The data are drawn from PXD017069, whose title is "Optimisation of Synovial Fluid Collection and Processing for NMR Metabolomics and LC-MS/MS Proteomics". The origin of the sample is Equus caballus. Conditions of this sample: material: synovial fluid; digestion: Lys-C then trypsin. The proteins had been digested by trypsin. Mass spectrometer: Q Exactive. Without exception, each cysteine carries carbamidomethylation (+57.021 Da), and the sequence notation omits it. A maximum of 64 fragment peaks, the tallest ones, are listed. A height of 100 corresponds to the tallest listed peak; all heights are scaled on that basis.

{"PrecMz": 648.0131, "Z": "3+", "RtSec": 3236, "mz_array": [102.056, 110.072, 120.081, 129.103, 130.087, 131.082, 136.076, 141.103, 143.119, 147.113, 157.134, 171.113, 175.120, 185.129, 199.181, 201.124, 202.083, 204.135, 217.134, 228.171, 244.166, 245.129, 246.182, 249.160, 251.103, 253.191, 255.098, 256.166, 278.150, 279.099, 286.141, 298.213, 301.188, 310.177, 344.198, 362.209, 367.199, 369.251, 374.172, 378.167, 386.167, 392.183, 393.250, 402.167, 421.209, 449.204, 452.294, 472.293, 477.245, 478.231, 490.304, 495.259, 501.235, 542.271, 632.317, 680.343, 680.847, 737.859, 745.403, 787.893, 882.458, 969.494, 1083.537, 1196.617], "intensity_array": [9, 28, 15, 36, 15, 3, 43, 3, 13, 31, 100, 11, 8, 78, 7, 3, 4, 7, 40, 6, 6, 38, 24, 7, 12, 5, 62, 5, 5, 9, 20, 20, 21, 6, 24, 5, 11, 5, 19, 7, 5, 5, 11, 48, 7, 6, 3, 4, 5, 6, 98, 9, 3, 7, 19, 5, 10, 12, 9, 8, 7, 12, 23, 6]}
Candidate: ALLAVDYINSHIHQGYK
How sure: confident, 99%
Modified residues: none; Precursor error: +3.4 ppm; Source protein: Alpha-2-HS-glycoprotein (AHSG, A0A5F5Q0V8); Protein's organism: Equus caballus; Precursor neutral mass: 1941.017 Da; Termini: one end was not made by the enzyme; Residues whose order the peaks leave open: A1-L2
Identified fragments: 110.072 (H immonium) | 129.103 (y1-H2O) | 130.087 (y1-NH3) | 136.076 (Y immonium) | 143.119 (int. AV-CO) | 147.113 (y1) | 157.134 (a2) | 171.113 (int. AV) | 185.129 (b2) | 202.083 (int. NS) | 251.103 (int. DY-CO) | 279.099 (int. DY) | 286.141 (int. AVD) | 298.213 (b3) | 310.177 (y2) | 367.199 (y3) | 369.251 (b4) | 378.167 (int. VDY) | 392.183 (int. DYI) | 449.204 (int. AVDY) | 477.245 (y4-H2O) | 478.231 (y4-NH3) | 495.259 (y4) | 542.271 (y9²⁺) | 632.317 (y5) | 680.343 (y11²⁺) | 737.859 (y12²⁺) | 745.403 (y6) | 882.458 (y7) | 969.494 (y8) | 1083.537 (y9) | 1196.617 (y10)